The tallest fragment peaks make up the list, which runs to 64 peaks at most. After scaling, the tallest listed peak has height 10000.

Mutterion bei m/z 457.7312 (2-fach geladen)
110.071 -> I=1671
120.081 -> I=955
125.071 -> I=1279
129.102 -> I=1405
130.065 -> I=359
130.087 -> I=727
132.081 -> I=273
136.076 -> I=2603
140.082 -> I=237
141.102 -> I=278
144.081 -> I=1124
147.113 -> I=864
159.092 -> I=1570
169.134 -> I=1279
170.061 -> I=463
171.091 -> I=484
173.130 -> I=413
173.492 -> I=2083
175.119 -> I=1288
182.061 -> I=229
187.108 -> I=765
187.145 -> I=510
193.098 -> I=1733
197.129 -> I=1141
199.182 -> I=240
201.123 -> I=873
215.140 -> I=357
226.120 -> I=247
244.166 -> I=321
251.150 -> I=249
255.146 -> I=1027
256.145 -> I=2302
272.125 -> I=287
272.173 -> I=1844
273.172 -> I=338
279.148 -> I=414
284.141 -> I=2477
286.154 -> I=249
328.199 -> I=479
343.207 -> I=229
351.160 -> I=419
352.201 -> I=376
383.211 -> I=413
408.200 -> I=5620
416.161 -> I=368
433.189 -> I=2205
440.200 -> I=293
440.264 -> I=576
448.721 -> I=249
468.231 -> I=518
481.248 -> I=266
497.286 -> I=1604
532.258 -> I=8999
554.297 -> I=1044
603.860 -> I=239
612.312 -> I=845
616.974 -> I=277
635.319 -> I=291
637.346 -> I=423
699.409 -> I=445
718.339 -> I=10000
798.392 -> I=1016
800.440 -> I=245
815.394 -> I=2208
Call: VPWVC(cm)PR [very strong]
Formula: C42H63N11O10S; Precursor error: -0.2 ppm; Intensity explained: 58%; Cleavages seen: 6 of 6; Organism: Homo sapiens; Residues the ladder does not order: none
What each peak is:
159.092: imm. W
169.134: a2
175.119: y1
197.129: b2
255.146: y2-NH3
256.145: PW-CO internal
272.173: y2
284.141: PW internal
351.160: y5-NH3(2+)
383.211: b3
408.200: y6(2+)
416.161: y3-NH3
433.189: y3
532.258: y4
718.339: y5
815.394: y6

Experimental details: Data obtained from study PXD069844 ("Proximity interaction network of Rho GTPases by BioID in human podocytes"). This sample is of Homo sapiens origin. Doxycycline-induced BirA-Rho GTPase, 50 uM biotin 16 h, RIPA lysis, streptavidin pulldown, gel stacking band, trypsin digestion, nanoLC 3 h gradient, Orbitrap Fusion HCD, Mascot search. Conditions of this sample: material: immortalized podocytes, streptavidin pulldown; treatment: BioID bait Rac1; genotype: wild type. Digested with trypsin. Acquired on Orbitrap Fusion.